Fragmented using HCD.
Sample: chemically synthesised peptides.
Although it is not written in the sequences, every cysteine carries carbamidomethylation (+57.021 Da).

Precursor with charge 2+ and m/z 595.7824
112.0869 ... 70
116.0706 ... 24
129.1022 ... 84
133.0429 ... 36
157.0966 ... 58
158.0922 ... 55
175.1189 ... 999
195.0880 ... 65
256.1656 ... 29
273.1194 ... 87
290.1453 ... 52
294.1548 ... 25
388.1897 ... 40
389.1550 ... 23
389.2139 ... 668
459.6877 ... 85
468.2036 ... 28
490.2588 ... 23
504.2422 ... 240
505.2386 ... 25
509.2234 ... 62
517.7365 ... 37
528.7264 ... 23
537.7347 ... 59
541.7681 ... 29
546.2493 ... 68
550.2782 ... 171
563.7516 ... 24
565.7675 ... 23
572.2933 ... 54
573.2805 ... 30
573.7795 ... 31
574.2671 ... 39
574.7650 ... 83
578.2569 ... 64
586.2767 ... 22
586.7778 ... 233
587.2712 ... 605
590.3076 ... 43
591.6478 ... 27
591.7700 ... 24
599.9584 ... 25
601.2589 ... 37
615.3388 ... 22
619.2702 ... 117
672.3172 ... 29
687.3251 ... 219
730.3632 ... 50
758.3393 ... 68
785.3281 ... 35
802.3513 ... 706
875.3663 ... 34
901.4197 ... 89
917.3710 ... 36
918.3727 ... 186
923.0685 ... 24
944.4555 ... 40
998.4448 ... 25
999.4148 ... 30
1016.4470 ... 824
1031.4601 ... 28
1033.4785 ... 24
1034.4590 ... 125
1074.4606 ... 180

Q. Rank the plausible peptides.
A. {"VGVCRDDVDR": "99%"}

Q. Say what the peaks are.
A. {"175.1189": "y1", "1016.4470": "b9", "802.3513": "b7", "389.2139": "y3", "587.2712": "parent-NH3 2+", "504.2422": "y4", "586.7778": "parent-H2O 2+", "687.3251": "b6", "918.3727": "y7-NH3", "1074.4606": "y9-NH3", "1034.4590": "y8", "619.2702": "y5", "901.4197": "b8", "273.1194": "y2-NH3", "459.6877": "y7-NH3 2+", "129.1022": "a2", "112.0869": "Imm-R-NH3", "758.3393": "y6-NH3", "546.2493": "y9 2+", "509.2234": "y8-NH3 2+", "537.7347": "y9-NH3 2+", "157.0966": "b2", "158.0922": "y1-NH3", "572.2933": "b5", "290.1453": "y2", "388.1897": "y6 2+", "601.2589": "y5-H2O", "517.7365": "y8 2+", "133.0429": "Imm-C(cam)", "785.3281": "b7-NH3", "999.4148": "b9-NH3", "256.1656": "b3", "468.2036": "y7 2+", "998.4448": "b9-H2O"}